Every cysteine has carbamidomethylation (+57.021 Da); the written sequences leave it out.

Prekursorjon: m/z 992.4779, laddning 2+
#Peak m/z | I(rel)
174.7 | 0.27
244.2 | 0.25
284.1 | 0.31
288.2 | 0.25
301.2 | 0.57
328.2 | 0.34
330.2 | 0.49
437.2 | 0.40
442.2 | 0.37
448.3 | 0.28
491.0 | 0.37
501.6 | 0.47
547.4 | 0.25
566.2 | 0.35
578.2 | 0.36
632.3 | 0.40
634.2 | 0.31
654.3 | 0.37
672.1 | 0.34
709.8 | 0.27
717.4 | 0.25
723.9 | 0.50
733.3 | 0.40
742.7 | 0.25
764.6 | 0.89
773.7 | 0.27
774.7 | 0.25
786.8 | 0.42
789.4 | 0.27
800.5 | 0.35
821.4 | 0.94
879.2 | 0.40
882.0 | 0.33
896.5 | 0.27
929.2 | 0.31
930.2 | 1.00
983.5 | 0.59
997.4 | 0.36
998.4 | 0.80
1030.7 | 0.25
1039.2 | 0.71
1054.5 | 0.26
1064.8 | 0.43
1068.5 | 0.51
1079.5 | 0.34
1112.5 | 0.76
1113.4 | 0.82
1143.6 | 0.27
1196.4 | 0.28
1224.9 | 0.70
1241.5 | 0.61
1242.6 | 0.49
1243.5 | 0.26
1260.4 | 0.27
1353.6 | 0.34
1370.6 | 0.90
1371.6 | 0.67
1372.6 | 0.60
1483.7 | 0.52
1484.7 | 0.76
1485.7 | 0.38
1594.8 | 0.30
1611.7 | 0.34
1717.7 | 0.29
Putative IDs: {"ISTAQLEEDTYTQESLR": "99%"}
PTMs: none; Calculated monoisotopic mass: 1982.9433 Da; Share of listed intensity explained: 25%; Bonds covered: 10 of 16; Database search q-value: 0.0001; Precursor neutral mass: 1982.941 Da
Assigned peaks: 288.2 is y2, 632.3 is y5, 733.3 is y6, 896.5 is y7, 997.4 is y8, 1112.5 is y9, 1241.5 is y10, 1370.6 is y11, 1483.7 is y12, 742.7 is y12^2, 1611.7 is y13, 284.1 is b3-H2O, 983.5 is parent-H2O^2, 1242.6 is y10 13C, 1371.6 is y11 13C

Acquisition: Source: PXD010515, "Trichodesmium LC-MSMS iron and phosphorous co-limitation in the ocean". Organism of origin: Trichodesmium erythraeum IMS101. Conditions of this sample: strain: IMS101. Proteolysis was carried out with trypsin. MS used: Orbitrap Fusion. Fragment masses are of low resolution, good to about 0.5 m/z.